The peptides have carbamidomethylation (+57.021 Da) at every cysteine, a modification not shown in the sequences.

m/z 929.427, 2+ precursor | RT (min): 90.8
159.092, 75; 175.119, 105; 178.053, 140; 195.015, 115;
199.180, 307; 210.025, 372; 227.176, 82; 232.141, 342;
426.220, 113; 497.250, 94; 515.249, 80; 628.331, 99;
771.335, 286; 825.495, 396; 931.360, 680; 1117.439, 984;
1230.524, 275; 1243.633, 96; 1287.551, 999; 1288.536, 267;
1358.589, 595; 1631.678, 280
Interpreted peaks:
175.119 y1 +R
232.141 y2 +G
426.220 y4 +GH
771.335 y7 +CNA
931.360 y8 +C
1117.439 y9 +W
1230.524 y10 +L
1287.551 y11 +G
1358.589 y12 +A
1631.678 y15 +DGT
227.176 b2 +IL
628.331 b7
199.180 a2
159.092 imm(W)
Assignment: ILDGTAGLWCCNAGHGR
Match probability: 99%
Elemental formula: C77H120N26O24S2 | Calculated mass: 1856.8410 Da | Intensity explained: 77% | Backbone bonds with an ion: 10 of 16 | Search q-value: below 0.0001 | Protein's organism: Pseudomonas aeruginosa | Observed mass: 1856.839 Da

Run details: Sample organism: Pseudomonas aeruginosa PAO1. Conditions of this sample: strain: PAO1; material: cell lysate; medium: iron-starvation medium. Proteins were digested with trypsin. The instrument in this experiment was Q Exactive.